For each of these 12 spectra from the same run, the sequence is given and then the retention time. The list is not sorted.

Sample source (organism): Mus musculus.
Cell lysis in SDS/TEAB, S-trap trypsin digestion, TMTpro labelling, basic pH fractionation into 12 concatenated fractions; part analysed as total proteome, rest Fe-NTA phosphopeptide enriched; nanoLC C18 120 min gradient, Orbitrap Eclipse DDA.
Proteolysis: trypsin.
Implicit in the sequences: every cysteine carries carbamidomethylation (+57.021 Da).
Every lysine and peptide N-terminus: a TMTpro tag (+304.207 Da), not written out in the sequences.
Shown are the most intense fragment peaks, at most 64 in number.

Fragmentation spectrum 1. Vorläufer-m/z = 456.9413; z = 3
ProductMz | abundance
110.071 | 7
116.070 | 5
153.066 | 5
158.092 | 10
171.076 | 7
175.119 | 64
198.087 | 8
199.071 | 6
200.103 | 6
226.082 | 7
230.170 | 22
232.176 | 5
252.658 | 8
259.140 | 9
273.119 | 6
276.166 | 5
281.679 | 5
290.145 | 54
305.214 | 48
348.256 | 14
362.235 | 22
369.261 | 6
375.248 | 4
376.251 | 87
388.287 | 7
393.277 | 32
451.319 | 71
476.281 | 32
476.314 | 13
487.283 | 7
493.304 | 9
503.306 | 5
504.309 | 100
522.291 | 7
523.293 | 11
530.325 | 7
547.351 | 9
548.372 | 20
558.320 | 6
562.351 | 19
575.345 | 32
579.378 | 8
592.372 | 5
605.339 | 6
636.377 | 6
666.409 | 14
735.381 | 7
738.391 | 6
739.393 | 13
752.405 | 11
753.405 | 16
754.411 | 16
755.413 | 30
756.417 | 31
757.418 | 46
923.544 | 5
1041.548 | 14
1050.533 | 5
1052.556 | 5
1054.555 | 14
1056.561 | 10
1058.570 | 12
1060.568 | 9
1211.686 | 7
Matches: {"AQAQSQK": "confident"}
Fragment annotation:
mz,ion
281.679,y2-NH3^2+
305.214,intact tag
348.256,a1
376.251,b1
451.319,y1
476.314,a2
487.283,b2-NH3
504.309,b2
547.351,a3
558.320,b3-NH3
562.351,y2-NH3
575.345,b3
579.378,y2
666.409,y3
Elution time: 30.4 minutes

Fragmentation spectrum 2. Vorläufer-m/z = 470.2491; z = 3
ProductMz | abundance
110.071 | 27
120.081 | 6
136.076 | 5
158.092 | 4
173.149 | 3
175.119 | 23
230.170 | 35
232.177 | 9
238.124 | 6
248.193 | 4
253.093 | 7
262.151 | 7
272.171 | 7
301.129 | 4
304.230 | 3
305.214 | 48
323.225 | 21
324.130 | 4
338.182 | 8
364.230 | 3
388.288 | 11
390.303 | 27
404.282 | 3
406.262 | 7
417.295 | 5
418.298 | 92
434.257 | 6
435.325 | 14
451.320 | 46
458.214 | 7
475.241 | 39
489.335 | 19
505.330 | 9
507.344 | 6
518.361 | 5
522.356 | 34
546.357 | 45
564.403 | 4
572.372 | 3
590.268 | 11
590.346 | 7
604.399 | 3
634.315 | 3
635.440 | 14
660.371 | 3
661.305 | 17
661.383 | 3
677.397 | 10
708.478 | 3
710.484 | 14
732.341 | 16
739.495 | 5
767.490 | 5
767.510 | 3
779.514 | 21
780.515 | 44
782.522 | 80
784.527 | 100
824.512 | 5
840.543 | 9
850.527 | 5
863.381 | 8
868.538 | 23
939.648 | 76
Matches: {"LQMAADHYR": "confident"}
Fragment annotation:
mz,ion
110.071,H immonium
136.076,Y immonium
158.092,y1-NH3
175.119,y1
238.124,y3^2+
305.214,intact tag
324.130,int. ADH
338.182,y2
390.303,a1
418.298,b1
458.214,y3-NH3
475.241,y3
518.361,a2
546.357,b2
590.268,y4
660.371,b3-NH3
661.305,y5
677.397,b3
732.341,y6
863.381,y7
Elution time: 53.3 minutes

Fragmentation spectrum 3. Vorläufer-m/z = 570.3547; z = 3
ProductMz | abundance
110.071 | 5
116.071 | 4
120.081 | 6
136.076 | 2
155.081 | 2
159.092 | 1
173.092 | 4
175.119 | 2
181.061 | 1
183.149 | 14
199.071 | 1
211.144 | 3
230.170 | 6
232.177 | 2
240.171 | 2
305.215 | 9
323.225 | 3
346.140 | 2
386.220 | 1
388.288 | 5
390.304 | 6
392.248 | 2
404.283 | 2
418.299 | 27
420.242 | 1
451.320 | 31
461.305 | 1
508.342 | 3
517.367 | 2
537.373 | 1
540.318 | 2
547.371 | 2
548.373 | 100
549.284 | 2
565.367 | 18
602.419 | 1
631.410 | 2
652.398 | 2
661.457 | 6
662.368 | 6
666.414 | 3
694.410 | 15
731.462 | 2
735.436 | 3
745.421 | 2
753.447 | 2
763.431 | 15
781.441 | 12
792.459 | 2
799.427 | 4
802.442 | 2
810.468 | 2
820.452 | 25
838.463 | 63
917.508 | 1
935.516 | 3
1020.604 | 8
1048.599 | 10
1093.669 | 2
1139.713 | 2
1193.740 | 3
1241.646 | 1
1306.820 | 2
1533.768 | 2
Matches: {"IFESGPILPK": "confident"}
Fragment annotation:
mz,ion
120.081,F immonium
155.081,int. GP
183.149,int. PI-CO
211.144,int. PI
305.215,intact tag
390.304,a1
418.299,b1
451.320,y1
537.373,a2
548.373,y2
565.367,b2
661.457,y3
666.414,a3
694.410,b3
753.447,a4
763.431,b4-H2O
781.441,b4
810.468,a5
820.452,b5-H2O
838.463,b5
917.508,b6-H2O
935.516,b6
1020.604,a7
1048.599,b7
Elution time: 103.7 minutes

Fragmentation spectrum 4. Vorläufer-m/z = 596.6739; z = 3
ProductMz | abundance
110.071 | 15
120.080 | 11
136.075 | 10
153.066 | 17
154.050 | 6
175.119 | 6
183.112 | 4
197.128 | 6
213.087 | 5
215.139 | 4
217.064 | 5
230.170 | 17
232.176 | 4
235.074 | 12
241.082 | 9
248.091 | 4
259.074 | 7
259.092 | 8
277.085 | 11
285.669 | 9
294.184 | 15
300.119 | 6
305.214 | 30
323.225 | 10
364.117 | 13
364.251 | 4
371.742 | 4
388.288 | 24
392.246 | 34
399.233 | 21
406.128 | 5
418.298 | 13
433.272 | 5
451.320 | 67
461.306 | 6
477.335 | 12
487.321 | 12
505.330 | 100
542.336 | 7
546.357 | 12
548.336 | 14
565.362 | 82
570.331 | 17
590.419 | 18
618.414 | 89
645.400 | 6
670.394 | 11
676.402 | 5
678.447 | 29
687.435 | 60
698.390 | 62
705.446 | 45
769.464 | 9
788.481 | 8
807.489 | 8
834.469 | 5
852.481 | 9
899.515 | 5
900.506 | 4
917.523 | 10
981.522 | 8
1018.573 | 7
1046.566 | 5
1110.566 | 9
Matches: {"SLISM[Oxidation]EEINK": "confident"}
Fragment annotation:
mz,ion
217.064,int. SM[Oxidation]-H2O
235.074,int. SM[Oxidation]
241.082,int. EE-H2O
259.074,int. M[Oxidation]E-H2O
259.092,int. EE
277.085,int. M[Oxidation]E
305.214,intact tag
364.117,int. SM[Oxidation]E
364.251,a1
392.246,b1
406.128,int. M[Oxidation]EE
451.320,y1
477.335,a2
487.321,b2-H2O
505.330,b2
548.336,y2-NH3
565.362,y2
590.419,a3
618.414,b3
678.447,y3
687.435,b4-H2O
705.446,b4
788.481,b5-CH4SO
807.489,y4
834.469,b5-H2O
852.481,b5
917.523,b6-CH4SO
981.522,b6
1046.566,b7-CH4SO
1110.566,b7
Elution time: 75.9 minutes

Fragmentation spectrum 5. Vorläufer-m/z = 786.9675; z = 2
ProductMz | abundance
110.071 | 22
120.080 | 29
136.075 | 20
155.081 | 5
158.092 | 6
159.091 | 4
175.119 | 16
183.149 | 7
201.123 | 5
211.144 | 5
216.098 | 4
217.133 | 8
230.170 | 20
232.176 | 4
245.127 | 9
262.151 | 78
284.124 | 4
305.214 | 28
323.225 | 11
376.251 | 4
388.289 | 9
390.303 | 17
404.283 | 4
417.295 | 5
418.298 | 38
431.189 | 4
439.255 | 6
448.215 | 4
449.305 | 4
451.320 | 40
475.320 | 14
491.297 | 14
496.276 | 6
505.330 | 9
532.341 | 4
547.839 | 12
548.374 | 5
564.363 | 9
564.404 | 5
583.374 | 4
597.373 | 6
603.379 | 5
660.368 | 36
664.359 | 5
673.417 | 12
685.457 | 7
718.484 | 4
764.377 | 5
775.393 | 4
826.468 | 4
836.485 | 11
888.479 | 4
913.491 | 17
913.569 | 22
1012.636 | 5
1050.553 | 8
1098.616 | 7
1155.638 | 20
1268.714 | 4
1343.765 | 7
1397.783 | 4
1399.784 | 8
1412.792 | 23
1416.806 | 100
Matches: {"LGPLLDVLADSR": "confident"}
Fragment annotation:
mz,ion
158.092,y1-NH3
175.119,y1
245.127,y2-NH3
262.151,y2
305.214,intact tag
390.303,a1
418.298,b1
431.189,y4-NH3
439.255,int. PLLD
448.215,y4
475.320,b2
660.368,y6
685.457,b4
775.393,y7
888.479,y8
913.569,b6
1012.636,b7
1098.616,y10
1155.638,y11
Elution time: 122.9 minutes

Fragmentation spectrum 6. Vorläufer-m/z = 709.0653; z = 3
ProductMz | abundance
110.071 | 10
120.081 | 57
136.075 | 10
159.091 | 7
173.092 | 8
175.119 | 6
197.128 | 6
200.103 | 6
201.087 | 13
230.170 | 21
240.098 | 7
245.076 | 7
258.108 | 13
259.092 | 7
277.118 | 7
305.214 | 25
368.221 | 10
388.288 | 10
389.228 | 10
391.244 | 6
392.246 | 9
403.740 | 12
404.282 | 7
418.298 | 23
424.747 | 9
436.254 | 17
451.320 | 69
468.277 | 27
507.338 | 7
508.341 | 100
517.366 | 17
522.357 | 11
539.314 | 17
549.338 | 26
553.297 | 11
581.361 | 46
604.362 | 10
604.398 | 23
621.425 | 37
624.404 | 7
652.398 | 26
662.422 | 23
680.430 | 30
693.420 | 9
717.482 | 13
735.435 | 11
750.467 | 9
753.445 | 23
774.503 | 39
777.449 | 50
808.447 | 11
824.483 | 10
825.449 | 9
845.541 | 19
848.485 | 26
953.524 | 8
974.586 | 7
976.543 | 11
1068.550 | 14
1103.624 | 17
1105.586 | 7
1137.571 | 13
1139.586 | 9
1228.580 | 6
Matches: {"MLIDAQEAAEQLGK": "confident"}
Fragment annotation:
mz,ion
305.214,intact tag
436.254,b1
451.320,y1
508.341,y2
549.338,b2
604.398,y3-NH3
621.425,y3
662.422,b3
777.449,b4
848.485,b5
976.543,b6
1105.586,b7
Probably co-isolated: SFLTAEDCFELGK (3+, m/z 709.04): b2 539.314, b3 652.398, y4 750.467, b4 753.445, b5 824.483, b6 953.524, b7 1068.550, b8 1228.580
Elution time: 107.1 minutes

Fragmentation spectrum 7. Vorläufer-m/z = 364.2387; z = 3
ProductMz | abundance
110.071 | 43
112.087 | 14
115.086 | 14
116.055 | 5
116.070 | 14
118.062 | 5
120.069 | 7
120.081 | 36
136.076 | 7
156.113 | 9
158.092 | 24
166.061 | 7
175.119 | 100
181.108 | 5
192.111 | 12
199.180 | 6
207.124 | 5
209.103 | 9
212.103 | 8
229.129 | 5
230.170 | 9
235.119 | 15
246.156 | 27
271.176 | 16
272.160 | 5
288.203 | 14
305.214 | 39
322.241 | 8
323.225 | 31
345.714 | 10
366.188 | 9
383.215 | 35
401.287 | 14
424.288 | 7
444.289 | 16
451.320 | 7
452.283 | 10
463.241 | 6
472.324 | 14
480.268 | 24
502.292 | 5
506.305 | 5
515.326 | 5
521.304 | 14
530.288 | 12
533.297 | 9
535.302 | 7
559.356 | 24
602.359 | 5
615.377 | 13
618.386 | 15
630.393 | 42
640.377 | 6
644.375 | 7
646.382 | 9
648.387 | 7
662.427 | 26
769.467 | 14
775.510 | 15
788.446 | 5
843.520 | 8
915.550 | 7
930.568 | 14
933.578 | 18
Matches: {"RASAILR": "confident"}
Fragment annotation:
mz,ion
112.087,R-NH3 immonium
158.092,y1-NH3
175.119,y1
271.176,y2-NH3
272.160,int. SAI
288.203,y2
305.214,intact tag
345.714,b4^2+
401.287,y3
472.324,y4
515.326,b2-NH3
559.356,y5
602.359,b3-NH3
630.393,y6
Elution time: 39.2 minutes

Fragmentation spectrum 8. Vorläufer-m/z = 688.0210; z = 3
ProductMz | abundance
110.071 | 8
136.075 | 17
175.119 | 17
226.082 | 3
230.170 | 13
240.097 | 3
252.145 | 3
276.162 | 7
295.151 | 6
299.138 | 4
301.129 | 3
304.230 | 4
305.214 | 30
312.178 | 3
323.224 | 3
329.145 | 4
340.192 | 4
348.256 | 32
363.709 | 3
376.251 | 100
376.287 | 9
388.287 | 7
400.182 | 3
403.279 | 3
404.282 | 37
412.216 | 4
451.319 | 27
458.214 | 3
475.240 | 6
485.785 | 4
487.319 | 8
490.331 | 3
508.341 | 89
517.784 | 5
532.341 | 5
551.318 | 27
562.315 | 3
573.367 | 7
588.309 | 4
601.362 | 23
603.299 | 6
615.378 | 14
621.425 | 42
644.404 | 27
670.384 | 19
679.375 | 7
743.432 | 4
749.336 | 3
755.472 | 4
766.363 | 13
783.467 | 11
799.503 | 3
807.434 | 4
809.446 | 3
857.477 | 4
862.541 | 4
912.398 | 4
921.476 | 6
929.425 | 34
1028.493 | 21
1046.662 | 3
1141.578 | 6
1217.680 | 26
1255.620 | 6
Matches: {"VM[Oxidation]QQNLVYYQYHR": "confident"}
Fragment annotation:
mz,ion
110.071,H immonium
136.075,Y immonium
175.119,y1
295.151,y2-NH3
305.214,intact tag
312.178,y2
376.287,a1
404.282,b1
458.214,y3-NH3
475.240,y3
487.319,b2-CH4SO
551.318,b2
603.299,y4
615.378,b3-CH4SO
679.375,b3
743.432,b4-CH4SO
749.336,y5-NH3
766.363,y5
807.434,b4
857.477,b5-CH4SO
912.398,y6-NH3
921.476,b5
929.425,y6
1028.493,y7
1141.578,y8
1255.620,y9
Elution time: 63.5 minutes

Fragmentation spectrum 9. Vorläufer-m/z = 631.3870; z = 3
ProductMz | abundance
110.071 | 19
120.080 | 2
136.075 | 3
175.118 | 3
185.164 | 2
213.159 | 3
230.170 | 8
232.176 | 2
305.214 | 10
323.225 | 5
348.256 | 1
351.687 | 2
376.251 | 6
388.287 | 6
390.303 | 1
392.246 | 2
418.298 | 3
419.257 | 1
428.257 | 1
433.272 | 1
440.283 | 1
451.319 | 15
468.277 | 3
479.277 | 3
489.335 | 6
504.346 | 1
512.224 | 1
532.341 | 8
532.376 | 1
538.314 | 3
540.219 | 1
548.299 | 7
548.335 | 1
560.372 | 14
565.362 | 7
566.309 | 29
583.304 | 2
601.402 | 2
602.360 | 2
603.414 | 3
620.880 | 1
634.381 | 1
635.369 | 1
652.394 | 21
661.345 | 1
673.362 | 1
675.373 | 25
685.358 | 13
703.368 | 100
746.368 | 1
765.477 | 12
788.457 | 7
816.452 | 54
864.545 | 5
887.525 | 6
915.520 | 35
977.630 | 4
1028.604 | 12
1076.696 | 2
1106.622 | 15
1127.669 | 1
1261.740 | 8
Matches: {"SSSHIVLVISNK": "confident"}
Fragment annotation:
mz,ion
110.071,H immonium
185.164,int. IV-CO
213.159,int. IV
305.214,intact tag
392.246,b1
451.319,y1
479.277,b2
538.314,a3
548.299,b3-H2O
548.335,y2-NH3
565.362,y2
566.309,b3
620.880,b9^2+
634.381,y3-H2O
635.369,y3-NH3
652.394,y3
675.373,a4
685.358,b4-H2O
703.368,b4
765.477,y4
788.457,a5
816.452,b5
864.545,y5
887.525,a6
915.520,b6
977.630,y6
1028.604,b7
1076.696,y7
1127.669,b8
Elution time: 76.4 minutes

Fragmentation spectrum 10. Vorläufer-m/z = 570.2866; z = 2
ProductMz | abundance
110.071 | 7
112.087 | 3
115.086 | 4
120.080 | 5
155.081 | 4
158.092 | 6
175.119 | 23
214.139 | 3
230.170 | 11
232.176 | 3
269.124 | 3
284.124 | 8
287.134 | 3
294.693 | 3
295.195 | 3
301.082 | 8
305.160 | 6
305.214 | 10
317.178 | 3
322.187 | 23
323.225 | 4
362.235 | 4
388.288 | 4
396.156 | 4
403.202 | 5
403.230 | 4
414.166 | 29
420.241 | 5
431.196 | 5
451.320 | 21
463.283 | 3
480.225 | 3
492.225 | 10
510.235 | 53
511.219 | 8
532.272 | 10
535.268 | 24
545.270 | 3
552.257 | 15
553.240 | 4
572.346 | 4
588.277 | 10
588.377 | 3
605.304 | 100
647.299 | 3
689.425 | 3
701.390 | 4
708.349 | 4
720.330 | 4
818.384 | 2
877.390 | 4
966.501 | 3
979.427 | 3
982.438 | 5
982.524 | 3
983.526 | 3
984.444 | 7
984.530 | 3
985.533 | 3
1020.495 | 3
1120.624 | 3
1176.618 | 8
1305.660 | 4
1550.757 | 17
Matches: {"DDPGEFR": "probable"}
Fragment annotation:
mz,ion
112.087,R-NH3 immonium
120.080,F immonium
158.092,y1-NH3
175.119,y1
284.124,int. PGE
305.160,y2-NH3
305.214,intact tag
322.187,y2
420.241,b1
535.268,b2
588.277,y5-NH3
605.304,y5
720.330,y6
818.384,b5
Probably co-isolated: RAGELTEDEVER (3+, m/z 569.97): y3 403.230, y4 532.272, y5 647.299, y7 877.390, b8 1176.618, b9 1305.660
Elution time: 43.3 minutes

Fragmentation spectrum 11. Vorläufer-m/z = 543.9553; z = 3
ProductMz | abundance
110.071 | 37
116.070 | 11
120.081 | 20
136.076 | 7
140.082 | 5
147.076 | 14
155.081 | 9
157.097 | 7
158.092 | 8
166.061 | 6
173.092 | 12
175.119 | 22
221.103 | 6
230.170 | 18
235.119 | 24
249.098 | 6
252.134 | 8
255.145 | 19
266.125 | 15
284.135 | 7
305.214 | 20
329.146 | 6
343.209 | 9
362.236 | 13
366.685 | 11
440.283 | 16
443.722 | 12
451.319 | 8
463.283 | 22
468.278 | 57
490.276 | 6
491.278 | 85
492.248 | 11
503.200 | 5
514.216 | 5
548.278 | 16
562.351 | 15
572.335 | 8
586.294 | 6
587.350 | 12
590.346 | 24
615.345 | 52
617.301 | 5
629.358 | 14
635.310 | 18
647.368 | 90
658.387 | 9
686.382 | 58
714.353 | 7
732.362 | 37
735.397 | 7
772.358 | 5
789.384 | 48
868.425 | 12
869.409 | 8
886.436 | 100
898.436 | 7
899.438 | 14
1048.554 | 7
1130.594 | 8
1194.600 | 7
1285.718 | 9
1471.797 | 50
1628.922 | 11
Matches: {"GEVGPPGPSGSTGAR": "confident"}
Fragment annotation:
mz,ion
155.081,int. GP
157.097,int. VG
158.092,y1-NH3
175.119,y1
252.134,int. GPP
305.214,intact tag
329.146,int. PSGS
362.236,b1
366.685,y8^2+
443.722,y10^2+
463.283,a2
491.278,b2
492.248,y11^2+
548.278,y6
562.351,a3
572.335,b3-H2O
590.346,b3
617.301,y7-H2O
629.358,b4-H2O
635.310,y7
647.368,b4
714.353,y8-H2O
732.362,y8
772.358,y9-NH3
789.384,y9
868.425,y10-H2O
869.409,y10-NH3
886.436,y10
Probably co-isolated: LGVRPSQGGEAPR (3+, m/z 543.31): y3 343.209, y6 586.294, y9 898.436, b10 1285.718
Elution time: 41.1 minutes

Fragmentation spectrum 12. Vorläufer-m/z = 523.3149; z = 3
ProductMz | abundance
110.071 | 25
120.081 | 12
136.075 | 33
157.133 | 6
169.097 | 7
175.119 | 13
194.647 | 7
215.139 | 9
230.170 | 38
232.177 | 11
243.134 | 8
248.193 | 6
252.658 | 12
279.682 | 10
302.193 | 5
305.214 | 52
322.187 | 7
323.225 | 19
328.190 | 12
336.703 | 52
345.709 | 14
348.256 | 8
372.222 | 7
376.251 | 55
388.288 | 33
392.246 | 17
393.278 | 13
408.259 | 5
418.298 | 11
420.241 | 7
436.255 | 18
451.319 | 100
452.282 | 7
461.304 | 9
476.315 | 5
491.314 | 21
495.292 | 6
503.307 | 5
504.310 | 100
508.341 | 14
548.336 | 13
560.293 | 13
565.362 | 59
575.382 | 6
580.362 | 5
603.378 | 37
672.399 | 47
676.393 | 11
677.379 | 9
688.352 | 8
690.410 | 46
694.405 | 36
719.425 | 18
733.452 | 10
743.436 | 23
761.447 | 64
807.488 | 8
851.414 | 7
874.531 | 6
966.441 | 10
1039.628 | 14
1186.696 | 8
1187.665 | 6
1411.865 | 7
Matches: {"AQVSALENK": "confident"}
Fragment annotation:
mz,ion
215.139,int. LE-CO
243.134,int. LE
305.214,intact tag
348.256,a1
376.251,b1
451.319,y1
476.315,a2
504.310,b2
548.336,y2-NH3
565.362,y2
575.382,a3
603.378,b3
672.399,b4-H2O
676.393,y3-H2O
677.379,y3-NH3
690.410,b4
694.405,y3
733.452,a5
743.436,b5-H2O
761.447,b5
807.488,y4
874.531,b6
Probably co-isolated: SVIDYQTHFR (3+, m/z 523.95): y1 175.119, y2 322.187, b2 491.314, y4 560.293, y5 688.352, b4 719.425, y6 851.414, y7 966.441
Elution time: 64.5 minutes